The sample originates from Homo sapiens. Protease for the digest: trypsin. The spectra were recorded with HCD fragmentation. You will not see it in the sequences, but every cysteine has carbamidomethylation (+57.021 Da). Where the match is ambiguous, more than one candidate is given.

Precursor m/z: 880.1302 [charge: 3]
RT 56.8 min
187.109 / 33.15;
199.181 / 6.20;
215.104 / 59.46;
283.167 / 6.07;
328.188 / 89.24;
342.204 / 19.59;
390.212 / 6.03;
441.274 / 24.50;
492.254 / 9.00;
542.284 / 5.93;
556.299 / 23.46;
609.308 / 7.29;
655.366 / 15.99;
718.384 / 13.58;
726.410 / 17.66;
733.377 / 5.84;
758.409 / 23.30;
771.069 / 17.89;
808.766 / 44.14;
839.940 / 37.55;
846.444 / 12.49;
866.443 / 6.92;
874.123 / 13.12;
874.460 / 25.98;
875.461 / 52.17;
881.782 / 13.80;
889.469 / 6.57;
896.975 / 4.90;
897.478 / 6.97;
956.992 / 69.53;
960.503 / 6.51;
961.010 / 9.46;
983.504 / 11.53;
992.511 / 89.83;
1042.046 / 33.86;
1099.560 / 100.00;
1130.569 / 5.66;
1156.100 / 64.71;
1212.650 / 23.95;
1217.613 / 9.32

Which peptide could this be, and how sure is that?
DVLLDVAYAYGKLSFHQTQVSQR
ID confidence: confident

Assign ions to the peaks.
y3+ at 390.21, y6+ at 718.38, y7+ at 846.44, y8+ at 983.50, y8++ at 492.25, y9+ at 1130.57, y10+ at 1217.61, y10++ at 609.31, y13++ at 758.41, y14++ at 839.94, y15++ at 875.46, y16++ at 956.99, y17++ at 992.51, y18++ at 1042.05, y19++ at 1099.56, y20++ at 1156.10, y20+++ at 771.07, y21++ at 1212.65, y21+++ at 808.77, b2+ at 215.10, b3+ at 328.19, b4+ at 441.27, b5+ at 556.30, b6+ at 655.37, b7+ at 726.41, b8+ at 889.47, b9+ at 960.50, b16++ at 896.98, b17++ at 961.01, y15-H2O++ at 866.44, a2+ at 187.11, precursor-H2O+++ at 874.12, precursor-NH3+++ at 874.46, internal LLD at 342.20, b16++ M+1 at 897.48